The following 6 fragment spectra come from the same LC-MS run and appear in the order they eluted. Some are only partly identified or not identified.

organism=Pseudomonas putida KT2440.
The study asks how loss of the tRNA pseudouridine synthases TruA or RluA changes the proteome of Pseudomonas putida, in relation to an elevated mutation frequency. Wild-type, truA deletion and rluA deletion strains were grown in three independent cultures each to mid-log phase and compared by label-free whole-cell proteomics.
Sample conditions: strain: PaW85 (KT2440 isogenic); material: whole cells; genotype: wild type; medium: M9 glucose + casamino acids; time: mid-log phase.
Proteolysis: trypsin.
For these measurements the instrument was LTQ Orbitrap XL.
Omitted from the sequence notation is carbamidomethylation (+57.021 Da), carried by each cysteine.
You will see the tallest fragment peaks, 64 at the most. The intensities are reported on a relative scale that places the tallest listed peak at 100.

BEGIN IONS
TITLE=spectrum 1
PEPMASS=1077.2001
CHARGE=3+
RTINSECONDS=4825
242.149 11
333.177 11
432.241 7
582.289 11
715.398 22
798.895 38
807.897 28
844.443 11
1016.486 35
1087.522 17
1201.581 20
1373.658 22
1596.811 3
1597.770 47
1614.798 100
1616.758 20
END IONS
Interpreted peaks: 1614.798 -> prec++ | 1373.658 -> b14 | 1201.581 -> b12 | 242.149 -> b3 | 432.241 -> y4
Likeliest peptide: LAGQ[Deamidated]TGVEMEALTAASVAALTIYDMCKAVDK at M+1, outside chance / LAGQTGVEMEALTAASVAALTIYDMCKAVDK at M+2, outside chance
The extra dalton could be deamidation or an isotope peak.

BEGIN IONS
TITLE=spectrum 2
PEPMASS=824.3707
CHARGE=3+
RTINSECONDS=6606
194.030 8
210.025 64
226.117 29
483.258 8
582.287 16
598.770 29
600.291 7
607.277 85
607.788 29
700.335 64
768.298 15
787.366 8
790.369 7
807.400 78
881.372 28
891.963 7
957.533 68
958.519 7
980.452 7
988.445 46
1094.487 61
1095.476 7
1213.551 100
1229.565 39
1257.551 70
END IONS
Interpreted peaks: 1213.551 -> y11 | 607.277 -> y11++ | 1257.551 -> b11 | 700.335 -> y6 | 1094.487 -> b10 | 988.445 -> y9 | 1229.565 -> a11 | 226.117 -> int PQ | 598.770 -> y11-NH3++ | 881.372 -> b7 | 768.298 -> b6 | 787.366 -> y7 | 980.452 -> b8
Likeliest peptide: SRDYDMIVGGYPQSNSPGNEQR at M+1, probable

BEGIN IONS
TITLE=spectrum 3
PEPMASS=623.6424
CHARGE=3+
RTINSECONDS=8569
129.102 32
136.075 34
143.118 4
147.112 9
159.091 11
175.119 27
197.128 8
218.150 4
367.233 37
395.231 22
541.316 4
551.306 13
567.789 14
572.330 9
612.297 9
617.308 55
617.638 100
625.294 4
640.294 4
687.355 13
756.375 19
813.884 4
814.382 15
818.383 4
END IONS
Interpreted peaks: 617.638 -> prec-NH3+++ | 617.308 -> prec-H2O+++ | 175.119 -> y1 | 756.375 -> y12++ | 814.382 -> y13++ iso1 | 687.355 -> y5 | 572.330 -> y4 | 818.383 -> y6 | 813.884 -> y13++ | 640.294 -> b11-NH3++
Likeliest peptide: QLDHGRETLMDIFHR at M+1, favoured / Q[Deamidated]LDHGRETLMDIFHR, outside chance
The extra dalton could be deamidation or an isotope peak.

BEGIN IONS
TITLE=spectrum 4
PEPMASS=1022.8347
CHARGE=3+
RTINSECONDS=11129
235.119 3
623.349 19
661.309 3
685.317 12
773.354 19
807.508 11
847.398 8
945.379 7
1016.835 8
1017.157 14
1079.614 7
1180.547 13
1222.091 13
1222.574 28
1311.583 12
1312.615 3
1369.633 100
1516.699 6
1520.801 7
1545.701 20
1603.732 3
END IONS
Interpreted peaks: 1180.547 -> b20++ | 847.398 -> b14++ | 1016.835 -> prec-NH3+++
Likeliest peptide: RADGYHELETVFQFLDHGDELSFALR at M+1, uncertain / TPIMSGLGGGKTTDDASMIYHQAIMETLK, outside chance
More than one peptide fits the precursor and some of the fragments.

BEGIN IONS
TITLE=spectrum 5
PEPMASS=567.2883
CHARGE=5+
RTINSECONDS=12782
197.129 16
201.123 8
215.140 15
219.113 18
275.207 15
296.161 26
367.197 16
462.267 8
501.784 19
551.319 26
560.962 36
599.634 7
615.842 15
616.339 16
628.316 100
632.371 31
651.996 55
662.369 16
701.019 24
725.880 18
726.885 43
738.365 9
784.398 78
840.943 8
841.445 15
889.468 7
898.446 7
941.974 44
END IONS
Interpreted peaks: 628.316 -> y16+++ | 784.398 -> y13++ | 651.996 -> y17+++ | 941.974 -> y16++ | 726.885 -> y12++ | 560.962 -> y14+++ | 296.161 -> b3-H2O | 701.019 -> y18+++ | 219.113 -> int AF | 367.197 -> b4-H2O | 662.369 -> y11++ | 215.140 -> a2 | 841.445 -> y14++ iso1 | 840.943 -> y14++ | 898.446 -> y15++
Likeliest peptide: ELAAFAQFASDLDEATRKQLEHGQR at M+1, probable

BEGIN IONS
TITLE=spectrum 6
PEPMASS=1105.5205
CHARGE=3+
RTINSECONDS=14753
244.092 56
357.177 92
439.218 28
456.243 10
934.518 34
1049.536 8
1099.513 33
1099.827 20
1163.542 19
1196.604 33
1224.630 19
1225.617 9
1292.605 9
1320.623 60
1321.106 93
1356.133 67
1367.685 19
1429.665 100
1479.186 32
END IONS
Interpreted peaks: 1429.665 -> y26++ | 357.177 -> b3 | 1356.133 -> y25++ | 1320.623 -> y24++ | 244.092 -> b2 | 934.518 -> y9 | 1196.604 -> y11 | 1099.513 -> prec-NH3+++ | 1479.186 -> y27++ | 439.218 -> b4-NH3 | 456.243 -> b4 | 1049.536 -> y10
Likeliest peptide: QDIVFAGGGEEEHWSQSFLFDAMGALSTKR at M+1, probable